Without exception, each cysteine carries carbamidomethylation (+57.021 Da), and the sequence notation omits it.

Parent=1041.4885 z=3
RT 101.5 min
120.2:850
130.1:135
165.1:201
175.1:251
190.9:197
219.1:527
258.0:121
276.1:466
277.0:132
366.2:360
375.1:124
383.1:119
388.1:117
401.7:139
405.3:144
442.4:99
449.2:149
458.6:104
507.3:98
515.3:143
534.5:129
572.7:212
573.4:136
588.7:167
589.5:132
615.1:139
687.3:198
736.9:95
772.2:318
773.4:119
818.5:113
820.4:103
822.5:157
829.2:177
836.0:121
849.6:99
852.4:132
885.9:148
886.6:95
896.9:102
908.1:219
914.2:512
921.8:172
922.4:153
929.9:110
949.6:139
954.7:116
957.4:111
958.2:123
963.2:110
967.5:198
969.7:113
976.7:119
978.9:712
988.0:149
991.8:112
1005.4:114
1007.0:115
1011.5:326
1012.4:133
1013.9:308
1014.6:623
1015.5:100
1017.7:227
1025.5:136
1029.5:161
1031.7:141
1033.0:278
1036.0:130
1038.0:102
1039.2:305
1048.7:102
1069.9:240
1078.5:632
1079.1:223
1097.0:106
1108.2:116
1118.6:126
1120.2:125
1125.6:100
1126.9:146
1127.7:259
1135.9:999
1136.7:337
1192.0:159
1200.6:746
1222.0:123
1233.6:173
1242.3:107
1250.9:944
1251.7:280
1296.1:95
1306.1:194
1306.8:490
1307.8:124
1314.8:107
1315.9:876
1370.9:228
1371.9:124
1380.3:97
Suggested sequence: FAFQETEDQANAIDAVLDDLNAGRPMDR, 0.99
Modifications: none
Precursor error: +0.8 ppm
Intensity explained: 30%
Backbone bonds with an ion: 12 of 27
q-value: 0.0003
From protein: Transcription-repair-coupling factor (mfd, A0AAX3WE50)
Position in protein: 642-669
Taxon: Methylorubrum extorquens
Labelled peaks:
  120.2 immonium F
  175.1 y1
  219.1 b2
  366.2 b3
  515.3 y9 2+ or y14 3+
  772.2 y14 2+
  829.2 y15 2+
  885.9 y16 2+
  921.8 y17 2+
  978.9 y18 2+
  1013.9 y19 2+
  1029.5 y9
  1078.5 y20 2+ or b9-H2O
  1135.9 y21 2+
  1250.9 y23 2+

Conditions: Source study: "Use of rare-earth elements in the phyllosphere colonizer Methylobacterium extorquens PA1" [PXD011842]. Taxonomy: Methylorubrum extorquens PA1. Sample details: strain: PA1; material: bacterial cells. Protein cleavage by trypsin. Mass spectrometer Orbitrap Fusion, fragmentation HCD. Fragment masses are of low resolution, good to about 0.5 m/z.